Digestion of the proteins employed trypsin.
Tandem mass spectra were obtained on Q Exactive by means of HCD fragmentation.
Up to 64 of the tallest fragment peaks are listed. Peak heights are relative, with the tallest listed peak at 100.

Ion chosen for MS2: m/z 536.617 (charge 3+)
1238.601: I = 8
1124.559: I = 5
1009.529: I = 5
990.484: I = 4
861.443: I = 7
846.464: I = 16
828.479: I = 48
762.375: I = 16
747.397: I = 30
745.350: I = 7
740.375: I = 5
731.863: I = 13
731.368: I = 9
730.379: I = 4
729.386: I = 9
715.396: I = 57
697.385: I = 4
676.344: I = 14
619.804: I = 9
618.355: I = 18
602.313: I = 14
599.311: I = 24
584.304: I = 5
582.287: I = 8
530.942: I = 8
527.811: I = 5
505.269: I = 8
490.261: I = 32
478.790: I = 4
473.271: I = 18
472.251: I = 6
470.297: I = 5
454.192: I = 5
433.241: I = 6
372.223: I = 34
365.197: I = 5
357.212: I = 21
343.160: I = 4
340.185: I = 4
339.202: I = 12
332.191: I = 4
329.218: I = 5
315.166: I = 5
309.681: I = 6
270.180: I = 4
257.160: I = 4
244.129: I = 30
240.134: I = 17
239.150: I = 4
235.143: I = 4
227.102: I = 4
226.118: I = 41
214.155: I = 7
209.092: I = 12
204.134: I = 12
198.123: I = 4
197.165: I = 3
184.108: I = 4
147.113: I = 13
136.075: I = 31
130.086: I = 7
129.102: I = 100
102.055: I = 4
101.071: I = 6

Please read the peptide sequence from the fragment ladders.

From precursor m/z 536.617 and charge 3+, the neutral mass comes to 1606.829 Da.

The y ladder begins at 19.018 (water plus a proton) and is read from the C-terminus:
y1 147.113: +128.095 = K
y2 204.134: +57.021 = G
y3 332.191: +128.057 = Q
y4 433.241: +101.050 = T
y5 490.261: +57.020 = G
y6 618.355: +128.094 = K
y7 747.397: +129.042 = E
y8 846.464: +99.067 = V
y9 1009.529: +163.065 = Y
y10 1124.559: +115.030 = D
y11 1238.601: +114.042 = N
What is left from the last y ion to MH+: 369.24 = a stretch of undetermined residues

b series, N-terminal end first, starting from the mass of a proton (1.007):
b2 257.160: +256.153 = possibly K + Q (order not shown)
b(n) 599.311: +342.151 = a stretch of undetermined residues
b(n) 762.375: +163.064 = Y
b(n) 861.443: +99.068 = V
b(n) 990.484: +129.041 = E

Between the cleavages of b 257.160 and y 1238.601, by the precursor mass: 113.08 = L/I

Partial sequence: (256.153 Da)LNDYVEKGTQGK. I and L are not distinguished.

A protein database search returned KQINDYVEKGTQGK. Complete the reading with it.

KQ weighs 256.154, for the gap of 256.153.
The whole peptide comes to 1606.831 Da, against 1606.829 measured.

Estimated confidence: 99%
Fragment annotation: y1 +K 147.113, y2 +G 204.134, y3 +Q 332.191, y4 +T 433.241, y5 +G 490.261, y6 +K 618.355, y6^2+ 309.681, y7 +E 747.397, y8 +V 846.464, y9 +Y 1009.529, y9^2+ 505.269, y10 +D 1124.559, y11 +N 1238.601, y11^2+ 619.804, y12^2+ +I 676.344, y13^2+ +Q 740.375, b2 +KQ 257.160, b5 +IND 599.311, b6 +Y 762.375, b7 +V 861.443, b8 +E 990.484, b13^2+ 731.368, y1-H2O 129.102, y1-NH3 130.086, y3-NH3 315.166, y5-H2O 472.251, y7-H2O 729.386, y7-H2O^2+ 365.197, y13-NH3^2+ 731.863, b2-H2O 239.150, b2-NH3 240.134, b5-NH3 582.287, b6-NH3 745.350, prec-NH3^3+ 530.942, IND internal 343.160, immonium Q 101.071, immonium E 102.055, immonium Y 136.075
Likely co-fragmented peptide: DKILETPQK (2+, m/z 536.31): b2 244.129, b3 357.212, y3 372.223, b4 470.297, y4 473.271, y5 602.313, y6 715.396, y7 828.479